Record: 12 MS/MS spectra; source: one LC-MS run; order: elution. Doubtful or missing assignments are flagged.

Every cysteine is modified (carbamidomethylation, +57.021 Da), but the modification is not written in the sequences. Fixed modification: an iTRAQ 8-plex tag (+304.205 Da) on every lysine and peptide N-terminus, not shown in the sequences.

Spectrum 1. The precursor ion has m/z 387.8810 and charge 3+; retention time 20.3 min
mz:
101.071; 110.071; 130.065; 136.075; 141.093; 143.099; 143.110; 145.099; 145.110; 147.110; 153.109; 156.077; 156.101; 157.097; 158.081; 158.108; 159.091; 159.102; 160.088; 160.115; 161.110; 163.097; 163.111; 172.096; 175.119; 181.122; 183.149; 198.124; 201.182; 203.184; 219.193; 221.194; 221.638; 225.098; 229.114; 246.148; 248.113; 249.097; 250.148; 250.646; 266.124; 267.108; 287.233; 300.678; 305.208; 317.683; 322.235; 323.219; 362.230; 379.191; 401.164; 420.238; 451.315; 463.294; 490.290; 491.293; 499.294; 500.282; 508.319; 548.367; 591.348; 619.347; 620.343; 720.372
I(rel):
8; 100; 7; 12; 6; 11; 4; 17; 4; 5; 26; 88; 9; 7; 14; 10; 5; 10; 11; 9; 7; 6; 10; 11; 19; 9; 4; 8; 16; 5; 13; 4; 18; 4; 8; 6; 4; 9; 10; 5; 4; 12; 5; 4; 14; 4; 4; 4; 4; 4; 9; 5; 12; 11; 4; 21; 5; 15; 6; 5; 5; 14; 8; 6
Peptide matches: not identified

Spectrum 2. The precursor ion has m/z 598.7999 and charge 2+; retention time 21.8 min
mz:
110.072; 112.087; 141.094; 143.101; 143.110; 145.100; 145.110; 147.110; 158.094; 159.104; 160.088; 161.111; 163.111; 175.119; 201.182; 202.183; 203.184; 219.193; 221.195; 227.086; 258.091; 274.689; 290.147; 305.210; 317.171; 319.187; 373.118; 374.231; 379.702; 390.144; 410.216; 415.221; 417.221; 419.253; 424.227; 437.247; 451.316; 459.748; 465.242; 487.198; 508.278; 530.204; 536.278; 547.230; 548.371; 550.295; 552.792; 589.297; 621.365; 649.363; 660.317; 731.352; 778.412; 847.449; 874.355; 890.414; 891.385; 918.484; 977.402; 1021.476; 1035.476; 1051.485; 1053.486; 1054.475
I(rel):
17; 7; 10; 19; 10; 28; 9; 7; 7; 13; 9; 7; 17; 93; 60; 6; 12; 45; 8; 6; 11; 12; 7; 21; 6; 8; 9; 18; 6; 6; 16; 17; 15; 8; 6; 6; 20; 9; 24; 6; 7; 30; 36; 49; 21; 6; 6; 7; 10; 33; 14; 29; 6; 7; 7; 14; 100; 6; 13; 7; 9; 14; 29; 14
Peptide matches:
1. CALPCDR isolated at M+1 0.95
PTMs: only the fixed ones
Protein: Putative hemocytin (C7M84_019118, A0A3R7P7D5)
Protein's organism: Penaeus vannamei
Order not fixed by the main ion series: P4-C5
Identified fragments: 112.087 imm. R-NH3 | 158.094 y1-NH3 | 175.119 y1 | 290.147 y2 | 373.118 internal PCD | 437.247 a1 | 465.242 b1 | 530.204 y4-NH3 | 536.278 b2 | 547.230 y4 | 589.297 p-H2O++ | 621.365 a3 | 649.363 b3 | 660.317 y5 | 731.352 y6 | 1021.476 b6

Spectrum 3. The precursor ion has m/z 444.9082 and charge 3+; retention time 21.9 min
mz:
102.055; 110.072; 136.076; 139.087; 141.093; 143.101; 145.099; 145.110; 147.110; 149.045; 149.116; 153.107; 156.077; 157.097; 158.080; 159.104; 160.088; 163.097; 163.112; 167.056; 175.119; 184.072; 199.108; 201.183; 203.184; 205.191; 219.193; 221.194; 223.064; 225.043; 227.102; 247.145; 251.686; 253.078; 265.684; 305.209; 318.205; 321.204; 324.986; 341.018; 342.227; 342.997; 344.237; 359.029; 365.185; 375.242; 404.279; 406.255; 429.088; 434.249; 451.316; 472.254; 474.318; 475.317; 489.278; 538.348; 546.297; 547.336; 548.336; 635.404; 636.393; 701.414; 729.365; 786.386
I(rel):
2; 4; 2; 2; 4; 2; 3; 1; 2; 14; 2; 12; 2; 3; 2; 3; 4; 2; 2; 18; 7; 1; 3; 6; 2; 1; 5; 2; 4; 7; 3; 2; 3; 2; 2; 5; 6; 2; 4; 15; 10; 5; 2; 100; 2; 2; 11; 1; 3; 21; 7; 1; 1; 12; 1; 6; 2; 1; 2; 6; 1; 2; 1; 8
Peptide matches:
1. EIGGS(-h2o)GGNSIR 0.40
2. other 0.60
Identified fragments: 102.055 imm. E | 175.119 y1 | 365.185 y8++ | 375.242 y3 | 406.255 a1 | 434.249 b1 | 472.254 y4-NH3 | 489.278 y4 | 546.297 y5 | 547.336 b2 | 729.365 y8 | 786.386 y9

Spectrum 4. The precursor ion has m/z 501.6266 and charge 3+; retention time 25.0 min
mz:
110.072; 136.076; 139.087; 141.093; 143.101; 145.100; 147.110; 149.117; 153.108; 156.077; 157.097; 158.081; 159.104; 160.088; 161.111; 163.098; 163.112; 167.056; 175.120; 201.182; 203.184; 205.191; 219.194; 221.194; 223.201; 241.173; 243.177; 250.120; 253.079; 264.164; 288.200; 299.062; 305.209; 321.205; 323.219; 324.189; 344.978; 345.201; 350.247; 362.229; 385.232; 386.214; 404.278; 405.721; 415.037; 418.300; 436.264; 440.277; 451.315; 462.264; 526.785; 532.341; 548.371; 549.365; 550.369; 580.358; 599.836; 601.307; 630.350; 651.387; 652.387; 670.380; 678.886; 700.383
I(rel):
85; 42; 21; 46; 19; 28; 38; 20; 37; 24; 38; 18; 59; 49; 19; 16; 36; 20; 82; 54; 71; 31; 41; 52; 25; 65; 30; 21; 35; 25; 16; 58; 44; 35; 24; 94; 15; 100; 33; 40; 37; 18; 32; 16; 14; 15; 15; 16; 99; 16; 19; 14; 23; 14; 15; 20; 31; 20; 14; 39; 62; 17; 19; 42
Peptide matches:
1. RADYLEK 0.70
2. other 0.30
Identified fragments: 136.076 imm. Y | 305.209 whole tag | 324.189 b3++ | 405.721 b4++ | 451.315 y1 | 462.264 b5++ | 526.785 b6++ | 580.358 y2 | 630.350 b3-NH3

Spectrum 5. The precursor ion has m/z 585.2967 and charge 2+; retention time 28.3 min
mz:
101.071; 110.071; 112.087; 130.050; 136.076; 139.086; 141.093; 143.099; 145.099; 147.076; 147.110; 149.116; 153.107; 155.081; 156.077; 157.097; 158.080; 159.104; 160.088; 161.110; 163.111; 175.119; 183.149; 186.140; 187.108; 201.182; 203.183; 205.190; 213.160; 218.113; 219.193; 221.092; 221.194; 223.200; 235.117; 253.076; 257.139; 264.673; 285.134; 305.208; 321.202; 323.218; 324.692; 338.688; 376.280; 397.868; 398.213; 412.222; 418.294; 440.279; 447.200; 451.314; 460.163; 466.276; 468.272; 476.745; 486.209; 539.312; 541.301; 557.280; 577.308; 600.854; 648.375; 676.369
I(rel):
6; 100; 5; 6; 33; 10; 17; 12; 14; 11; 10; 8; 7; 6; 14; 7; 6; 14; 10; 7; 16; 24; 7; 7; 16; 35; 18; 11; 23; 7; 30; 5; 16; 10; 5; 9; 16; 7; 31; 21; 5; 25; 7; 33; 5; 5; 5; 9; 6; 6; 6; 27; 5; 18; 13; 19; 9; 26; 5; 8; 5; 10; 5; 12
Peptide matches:
1. YAHFEAQ 0.70
2. other 0.30
Identified fragments: 101.071 imm. Q | 110.071 imm. H | 130.050 y1-NH3 | 136.076 imm. Y | 147.076 y1 | 218.113 y2 | 412.222 b4++ | 440.279 a1 | 468.272 b1 | 476.745 b5++ | 539.312 b2 | 648.375 a3 | 676.369 b3

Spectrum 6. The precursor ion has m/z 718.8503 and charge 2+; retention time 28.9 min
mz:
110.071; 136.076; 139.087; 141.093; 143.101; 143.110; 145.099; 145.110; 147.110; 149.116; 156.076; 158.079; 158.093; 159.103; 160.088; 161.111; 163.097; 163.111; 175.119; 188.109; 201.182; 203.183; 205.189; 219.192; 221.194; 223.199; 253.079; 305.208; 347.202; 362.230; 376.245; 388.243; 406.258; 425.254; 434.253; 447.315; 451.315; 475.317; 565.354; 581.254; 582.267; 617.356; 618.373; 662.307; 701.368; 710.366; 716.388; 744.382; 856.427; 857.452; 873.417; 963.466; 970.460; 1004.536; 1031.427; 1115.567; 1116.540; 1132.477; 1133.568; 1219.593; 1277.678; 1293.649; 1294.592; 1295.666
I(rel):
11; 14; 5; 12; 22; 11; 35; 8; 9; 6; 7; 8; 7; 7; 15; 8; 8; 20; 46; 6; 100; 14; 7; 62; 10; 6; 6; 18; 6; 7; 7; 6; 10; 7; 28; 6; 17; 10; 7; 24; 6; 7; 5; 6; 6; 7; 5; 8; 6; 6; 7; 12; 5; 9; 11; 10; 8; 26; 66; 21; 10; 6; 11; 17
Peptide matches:
1. TSTFDNYER 0.60
2. other 0.40
Identified fragments: 136.076 imm. Y | 158.093 y1-NH3 | 175.119 y1 | 305.208 whole tag | 406.258 b1 | 581.254 y4 | 856.427 b5 | 970.460 b6 | 1031.427 y8

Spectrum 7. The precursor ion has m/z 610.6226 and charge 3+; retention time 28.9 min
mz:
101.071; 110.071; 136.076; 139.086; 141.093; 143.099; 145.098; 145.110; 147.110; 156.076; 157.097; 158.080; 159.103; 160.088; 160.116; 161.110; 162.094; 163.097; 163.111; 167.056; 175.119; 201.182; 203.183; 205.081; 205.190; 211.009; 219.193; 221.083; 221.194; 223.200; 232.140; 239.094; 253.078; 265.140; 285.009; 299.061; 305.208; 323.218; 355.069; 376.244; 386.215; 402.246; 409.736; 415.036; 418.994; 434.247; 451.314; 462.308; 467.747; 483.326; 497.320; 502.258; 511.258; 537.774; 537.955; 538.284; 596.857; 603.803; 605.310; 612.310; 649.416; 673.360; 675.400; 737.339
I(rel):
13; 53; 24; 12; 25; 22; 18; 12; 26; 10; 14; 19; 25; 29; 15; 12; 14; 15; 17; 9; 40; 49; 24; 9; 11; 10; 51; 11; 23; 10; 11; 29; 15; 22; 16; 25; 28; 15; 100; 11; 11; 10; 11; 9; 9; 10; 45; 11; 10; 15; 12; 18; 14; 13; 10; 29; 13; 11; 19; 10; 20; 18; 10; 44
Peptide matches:
1. THVEYSANQGSFAD 0.45
2. other 0.55
Identified fragments: 101.071 imm. Q | 110.071 imm. H | 136.076 imm. Y | 205.081 y2 | 305.208 whole tag | 386.215 b4++ | 467.747 b5++ | 502.258 b6-H2O++ | 511.258 b6++ | 537.774 b7-H2O++ | 603.803 b8++

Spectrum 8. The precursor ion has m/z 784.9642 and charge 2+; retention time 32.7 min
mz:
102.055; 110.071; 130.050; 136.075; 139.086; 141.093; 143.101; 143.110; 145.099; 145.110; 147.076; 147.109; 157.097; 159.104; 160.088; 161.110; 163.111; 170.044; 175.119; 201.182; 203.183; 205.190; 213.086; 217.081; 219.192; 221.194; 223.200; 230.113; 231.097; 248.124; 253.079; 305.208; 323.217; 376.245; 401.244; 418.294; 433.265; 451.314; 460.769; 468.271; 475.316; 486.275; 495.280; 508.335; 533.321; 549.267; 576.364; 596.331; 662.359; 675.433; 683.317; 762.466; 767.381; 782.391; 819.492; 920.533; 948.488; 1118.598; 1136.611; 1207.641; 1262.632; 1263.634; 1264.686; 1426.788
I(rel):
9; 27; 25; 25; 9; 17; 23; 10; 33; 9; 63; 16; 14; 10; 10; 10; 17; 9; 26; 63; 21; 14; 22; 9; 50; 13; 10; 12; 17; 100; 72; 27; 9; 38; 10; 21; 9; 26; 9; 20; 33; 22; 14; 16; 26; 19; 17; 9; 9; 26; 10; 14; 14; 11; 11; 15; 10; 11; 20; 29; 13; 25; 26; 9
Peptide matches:
1. LDETNALGK 0.80
2. other 0.20
Identified fragments: 102.055 imm. E | 305.208 whole tag | 418.294 b1 | 451.314 y1 | 508.335 y2 | 533.321 b2 | 662.359 b3 | 675.433 y4-NH3 | 948.488 b6 | 1118.598 b8

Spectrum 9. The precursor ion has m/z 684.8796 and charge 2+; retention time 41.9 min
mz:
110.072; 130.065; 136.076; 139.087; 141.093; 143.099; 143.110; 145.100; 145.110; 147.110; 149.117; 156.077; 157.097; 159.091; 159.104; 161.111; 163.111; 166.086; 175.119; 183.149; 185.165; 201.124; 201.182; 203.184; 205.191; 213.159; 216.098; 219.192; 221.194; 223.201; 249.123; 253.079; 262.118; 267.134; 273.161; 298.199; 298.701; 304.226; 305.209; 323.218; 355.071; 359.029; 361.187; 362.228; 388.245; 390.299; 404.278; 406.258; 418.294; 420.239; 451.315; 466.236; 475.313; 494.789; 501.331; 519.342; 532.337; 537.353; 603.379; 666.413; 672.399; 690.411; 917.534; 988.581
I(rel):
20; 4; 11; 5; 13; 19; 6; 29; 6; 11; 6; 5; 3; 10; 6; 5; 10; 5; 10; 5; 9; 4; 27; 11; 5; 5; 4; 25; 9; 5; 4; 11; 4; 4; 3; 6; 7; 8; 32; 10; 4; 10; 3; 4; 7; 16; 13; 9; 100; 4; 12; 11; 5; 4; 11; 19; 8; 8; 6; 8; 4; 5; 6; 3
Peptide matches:
1. VQASLNANTF 0.90
PTMs: only the fixed ones
Protein: Transcription factor BTF3 (C7M84_019197, A0A3R7LS46)
Protein's organism: Penaeus vannamei
Termini: one end was not made by the enzyme
Order not fixed by the main ion series: L5-N6
Identified fragments: 166.086 y1 | 249.123 y2-H2O | 267.134 y2 | 404.278 b1 | 532.337 b2 | 603.379 b3 | 672.399 b4-H2O | 690.411 b4 | 917.534 b6 | 988.581 b7

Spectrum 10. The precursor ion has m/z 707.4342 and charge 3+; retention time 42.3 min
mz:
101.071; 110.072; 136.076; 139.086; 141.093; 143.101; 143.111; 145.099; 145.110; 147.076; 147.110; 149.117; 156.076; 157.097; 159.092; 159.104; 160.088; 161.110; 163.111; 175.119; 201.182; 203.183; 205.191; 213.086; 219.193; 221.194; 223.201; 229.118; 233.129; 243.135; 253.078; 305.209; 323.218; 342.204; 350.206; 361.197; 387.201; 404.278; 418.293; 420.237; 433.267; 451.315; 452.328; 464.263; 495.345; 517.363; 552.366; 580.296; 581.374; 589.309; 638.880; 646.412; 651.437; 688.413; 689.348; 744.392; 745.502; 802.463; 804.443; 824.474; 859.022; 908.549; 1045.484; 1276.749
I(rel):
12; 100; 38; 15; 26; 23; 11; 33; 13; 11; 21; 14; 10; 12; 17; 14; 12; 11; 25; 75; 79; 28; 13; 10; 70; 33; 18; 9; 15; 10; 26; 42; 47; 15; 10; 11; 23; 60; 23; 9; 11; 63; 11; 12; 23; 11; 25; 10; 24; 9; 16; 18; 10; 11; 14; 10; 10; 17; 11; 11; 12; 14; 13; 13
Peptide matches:
1. VIEVVN(deam)GDALVVKR 0.95
PTMs: deamidation on N6
Protein: Staphylococcal nuclease domain-containing protein 1 (C7M84_008091, A0A423TAD8)
Protein's organism: Penaeus vannamei
Order not fixed by the main ion series: G7-D8, A9-K13
Identified fragments: 175.119 y1 | 342.204 internal IEV | 404.278 b1 | 451.315 y5-NH3++ | 495.345 y6++ | 517.363 b2 | 581.374 y8++ | 638.880 y9++ | 646.412 b3 | 688.413 y10++ | 802.463 y12++ | 859.022 y13++ | 1276.749 y9

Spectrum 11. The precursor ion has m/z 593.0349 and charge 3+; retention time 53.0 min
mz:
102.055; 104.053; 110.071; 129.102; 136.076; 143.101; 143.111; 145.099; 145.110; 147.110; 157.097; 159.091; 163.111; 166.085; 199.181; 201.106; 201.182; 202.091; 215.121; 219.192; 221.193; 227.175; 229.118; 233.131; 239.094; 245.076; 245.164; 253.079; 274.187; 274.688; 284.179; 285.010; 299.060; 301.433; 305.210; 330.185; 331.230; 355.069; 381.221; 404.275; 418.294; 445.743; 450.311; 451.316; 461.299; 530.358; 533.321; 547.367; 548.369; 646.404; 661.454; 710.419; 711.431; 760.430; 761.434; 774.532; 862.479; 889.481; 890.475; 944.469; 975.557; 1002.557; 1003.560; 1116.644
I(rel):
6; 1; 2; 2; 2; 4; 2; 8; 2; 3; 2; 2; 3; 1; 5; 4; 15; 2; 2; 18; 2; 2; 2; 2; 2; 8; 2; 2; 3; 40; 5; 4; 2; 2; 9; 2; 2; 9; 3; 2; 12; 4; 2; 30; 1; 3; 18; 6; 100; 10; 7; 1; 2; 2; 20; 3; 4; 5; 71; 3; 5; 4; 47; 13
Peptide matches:
1. LDIDEIIIPK 0.99
PTMs: only the fixed ones
Termini: one end was not made by the enzyme
Order not fixed by the main ion series: none
Identified fragments: 102.055 imm. E | 199.181 internal II-CO | 227.175 internal II | 229.118 internal DI | 245.076 internal DE | 274.688 y2++ | 305.210 whole tag | 331.230 y3++ | 418.294 b1 | 451.316 y1 | 530.358 y2-H2O | 533.321 b2 | 548.369 y2 | 646.404 b3 | 661.454 y3 | 761.434 b4 | 774.532 y4 | 862.479 a5 | 890.475 b5 | 975.557 a6 | 1003.560 b6 | 1116.644 b7

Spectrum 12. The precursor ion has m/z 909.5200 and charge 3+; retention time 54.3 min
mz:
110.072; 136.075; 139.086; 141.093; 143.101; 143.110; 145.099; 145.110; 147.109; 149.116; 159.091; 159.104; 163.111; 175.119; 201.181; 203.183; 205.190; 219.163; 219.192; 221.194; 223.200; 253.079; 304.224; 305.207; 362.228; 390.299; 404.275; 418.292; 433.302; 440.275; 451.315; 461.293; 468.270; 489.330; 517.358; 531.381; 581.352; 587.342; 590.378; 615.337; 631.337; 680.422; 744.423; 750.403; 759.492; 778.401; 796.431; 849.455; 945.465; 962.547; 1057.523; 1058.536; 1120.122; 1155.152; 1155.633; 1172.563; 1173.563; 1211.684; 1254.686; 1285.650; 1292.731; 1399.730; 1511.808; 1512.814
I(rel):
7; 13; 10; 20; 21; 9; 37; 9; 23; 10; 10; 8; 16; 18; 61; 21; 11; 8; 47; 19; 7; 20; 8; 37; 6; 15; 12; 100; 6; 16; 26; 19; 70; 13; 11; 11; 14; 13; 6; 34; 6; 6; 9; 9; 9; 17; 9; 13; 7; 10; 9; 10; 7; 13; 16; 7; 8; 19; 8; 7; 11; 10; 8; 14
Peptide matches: no peptide assigned

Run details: The specimen is from Penaeus vannamei. Sample conditions: material: hepatopancreas; treatment: white spot syndrome virus infection; time: 12 h post infection. Digestion: trypsin. Data acquired on Q Exactive HF.